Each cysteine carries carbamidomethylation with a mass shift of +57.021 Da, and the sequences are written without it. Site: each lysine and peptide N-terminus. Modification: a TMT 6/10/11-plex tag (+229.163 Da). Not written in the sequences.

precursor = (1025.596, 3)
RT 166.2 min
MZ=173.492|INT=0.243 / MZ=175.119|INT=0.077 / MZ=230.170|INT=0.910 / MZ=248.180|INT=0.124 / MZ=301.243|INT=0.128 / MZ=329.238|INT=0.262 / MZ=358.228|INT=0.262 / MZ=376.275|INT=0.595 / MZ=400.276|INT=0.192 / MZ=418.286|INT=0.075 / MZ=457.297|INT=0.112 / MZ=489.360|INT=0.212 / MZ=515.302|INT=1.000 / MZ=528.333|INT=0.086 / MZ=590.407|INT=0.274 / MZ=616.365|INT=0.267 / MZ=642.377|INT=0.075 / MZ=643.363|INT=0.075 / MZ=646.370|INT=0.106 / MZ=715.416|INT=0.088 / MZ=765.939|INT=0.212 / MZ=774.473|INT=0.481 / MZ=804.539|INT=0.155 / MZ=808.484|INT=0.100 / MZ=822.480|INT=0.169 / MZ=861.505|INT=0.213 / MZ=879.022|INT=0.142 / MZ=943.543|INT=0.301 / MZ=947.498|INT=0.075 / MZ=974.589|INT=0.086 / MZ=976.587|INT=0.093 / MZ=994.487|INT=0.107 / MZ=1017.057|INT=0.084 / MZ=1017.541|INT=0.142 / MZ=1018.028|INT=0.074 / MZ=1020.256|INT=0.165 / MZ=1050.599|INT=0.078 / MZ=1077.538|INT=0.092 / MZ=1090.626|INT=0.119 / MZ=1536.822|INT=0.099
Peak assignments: 376.275 [y1 +K]; 489.360 [y2 +I]; 590.407 [y3 +T]; 804.539 [y5 +TI]; 976.587 [y7 +GD]; 1090.626 [y8 +N]; 358.228 [b1 +Q]; 457.297 [b2 +V]; 528.333 [b3 +A]; 642.377 [b4 +N]; 616.365 [b7²⁺ +MTK]; 715.416 [b9²⁺ +PT]; 765.939 [b10²⁺ +T]; 822.480 [b11²⁺ +I]; 879.022 [b12²⁺ +I]; 943.543 [b13²⁺ +E]; 230.170 [cleaved tag]
Likeliest peptide: QVANMTKPTTIIEVNGDTITIK
Posterior probability: 99%
PTMs: only the fixed ones
Formula: C127[13C]12H239N30[15N]3O41S
Calculated mass: 3073.7666 Da
Intensity explained: 50%
Cleavages seen: 16 of 21
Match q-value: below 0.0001
Precursor neutral mass: 3073.766 Da

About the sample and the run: Taxonomy: Sus scrofa domesticus. Recorded for this sample: strain: Large White; material: myocardial tissue. Enzymatic digestion was performed using trypsin. MS2 spectra: HCD, acquired on Orbitrap Fusion.